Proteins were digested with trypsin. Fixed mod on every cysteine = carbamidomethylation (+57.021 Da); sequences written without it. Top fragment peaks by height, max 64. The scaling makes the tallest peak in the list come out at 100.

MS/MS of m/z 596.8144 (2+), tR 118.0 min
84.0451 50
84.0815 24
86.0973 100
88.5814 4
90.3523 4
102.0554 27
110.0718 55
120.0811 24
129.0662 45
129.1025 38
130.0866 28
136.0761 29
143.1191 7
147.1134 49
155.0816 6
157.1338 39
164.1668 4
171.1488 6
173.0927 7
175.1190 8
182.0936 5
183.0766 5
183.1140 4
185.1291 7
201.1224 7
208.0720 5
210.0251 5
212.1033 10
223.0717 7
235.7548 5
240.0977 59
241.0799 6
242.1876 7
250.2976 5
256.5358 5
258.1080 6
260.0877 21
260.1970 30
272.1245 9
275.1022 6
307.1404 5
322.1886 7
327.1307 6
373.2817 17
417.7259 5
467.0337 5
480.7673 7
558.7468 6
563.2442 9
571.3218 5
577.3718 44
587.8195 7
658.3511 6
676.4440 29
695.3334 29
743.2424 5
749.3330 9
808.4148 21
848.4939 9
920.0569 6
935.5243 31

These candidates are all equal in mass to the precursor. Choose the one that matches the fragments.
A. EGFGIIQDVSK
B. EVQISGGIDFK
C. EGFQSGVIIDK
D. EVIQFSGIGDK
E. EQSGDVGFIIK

Choice E, EQSGDVGFIIK. Counting the matched b and y ions gives 1 for A, 1 for B, 1 for C, 1 for D and 8 for E.

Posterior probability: 99%
Ions assigned:
* 84.0451 = imm E-H2O
* 84.0815 = imm K-NH3
* 86.0973 = imm L/I
* 102.0554 = a1
* 120.0811 = imm F
* 129.1025 = y1-H2O
* 130.0866 = y1-NH3
* 147.1134 = y1
* 240.0977 = b2-H2O
* 241.0799 = b2-NH3
* 242.1876 = y2-H2O
* 258.1080 = b2
* 260.0877 = int SGD
* 260.1970 = y2
* 272.1245 = int GDV
* 327.1307 = b3-H2O
* 373.2817 = y3
* 577.3718 = y5
* 587.8195 = prec-H2O²⁺
* 676.4440 = y6
* 848.4939 = y8
* 935.5243 = y9